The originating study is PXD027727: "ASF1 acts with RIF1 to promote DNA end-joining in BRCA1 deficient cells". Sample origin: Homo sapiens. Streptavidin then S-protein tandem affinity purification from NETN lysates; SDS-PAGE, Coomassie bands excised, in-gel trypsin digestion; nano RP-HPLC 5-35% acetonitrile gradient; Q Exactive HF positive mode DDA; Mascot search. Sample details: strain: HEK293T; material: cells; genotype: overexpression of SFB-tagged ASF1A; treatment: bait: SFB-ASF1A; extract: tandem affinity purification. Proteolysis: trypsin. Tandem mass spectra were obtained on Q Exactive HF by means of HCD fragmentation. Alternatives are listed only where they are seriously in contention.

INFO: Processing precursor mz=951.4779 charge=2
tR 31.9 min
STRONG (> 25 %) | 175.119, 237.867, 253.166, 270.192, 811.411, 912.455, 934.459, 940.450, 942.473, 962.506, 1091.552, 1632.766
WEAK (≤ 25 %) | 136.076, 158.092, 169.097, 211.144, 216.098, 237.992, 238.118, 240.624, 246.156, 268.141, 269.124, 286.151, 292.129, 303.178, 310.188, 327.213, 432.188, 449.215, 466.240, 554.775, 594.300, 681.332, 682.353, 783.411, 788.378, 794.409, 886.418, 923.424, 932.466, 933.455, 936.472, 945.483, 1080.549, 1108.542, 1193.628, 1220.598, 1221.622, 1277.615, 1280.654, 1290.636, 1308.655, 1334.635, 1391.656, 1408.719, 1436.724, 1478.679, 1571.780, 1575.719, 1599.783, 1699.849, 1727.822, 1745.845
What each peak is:
imm(Y) 136.076
y1-NH3 158.092
int PA 169.097
y1 175.119
int SQ 216.098
b2-NH3 253.166
b2 270.192
y2-NH3 286.151
int QY 292.129
y2 303.178
b3-NH3 310.188
b3 327.213
y3-NH3 449.215
y3 466.240
b12^2+ 554.775
y4 594.300
y5 681.332
b8 682.353
a9 783.411
y15^2+ 788.378
y6 794.409
b9 811.411
y17-NH3^2+ 886.418
a10 912.455
b10-NH3 923.424
b10 940.450
p-H2O^2+ 942.473
y8-NH3 945.483
y8 962.506
a12 1080.549
y9 1091.552
b12 1108.542
a13 1193.628
y10 1220.598
b13 1221.622
y11 1277.615
a14 1280.654
b14-H2O 1290.636
b14 1308.655
y12 1334.635
y13 1391.656
a15 1408.719
b15 1436.724
y14 1478.679
a16 1571.780
y15 1575.719
b16 1599.783
y16 1632.766
a17 1699.849
b17 1727.822
ID: LRGPSGGGEEPALSQYQR 0.99
Mods: none; Formula: C80H128N26O28; Theoretical neutral mass: 1900.9391 Da; Precursor error: +1.1 ppm; Cleavages seen: 15 of 17